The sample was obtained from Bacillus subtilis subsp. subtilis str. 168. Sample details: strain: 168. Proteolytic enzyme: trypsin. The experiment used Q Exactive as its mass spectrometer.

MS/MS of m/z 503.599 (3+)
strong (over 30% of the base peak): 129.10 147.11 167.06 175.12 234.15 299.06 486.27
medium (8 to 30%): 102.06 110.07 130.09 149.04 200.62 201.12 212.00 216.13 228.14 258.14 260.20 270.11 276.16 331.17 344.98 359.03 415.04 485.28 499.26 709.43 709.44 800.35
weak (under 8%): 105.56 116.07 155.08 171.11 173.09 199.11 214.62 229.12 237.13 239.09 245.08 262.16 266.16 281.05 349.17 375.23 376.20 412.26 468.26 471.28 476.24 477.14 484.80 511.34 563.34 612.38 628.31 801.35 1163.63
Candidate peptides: {"RSSPAEGDPTVHKK": "very high"}
Molecular formula: C63H105N21O22; Intensity explained: 30%; Bond coverage: 9 of 13; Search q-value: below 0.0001; Species: Bacillus subtilis; Observed mass: 1507.775 Da; Order not fixed by the main ion series: R1-S3, G7-D8, H12-K13
Assignments:
immonium E	102.06
immonium H	110.07
y1-H2O+	129.10
y1-NH3+	130.09
y1+	147.11
b4++	214.62
internal GDP	270.11
b3+	331.17
y3+	412.26
b5+	499.26
y4+	511.34
y5+	612.38
b6+	628.31
y6+	709.43
b8+	800.35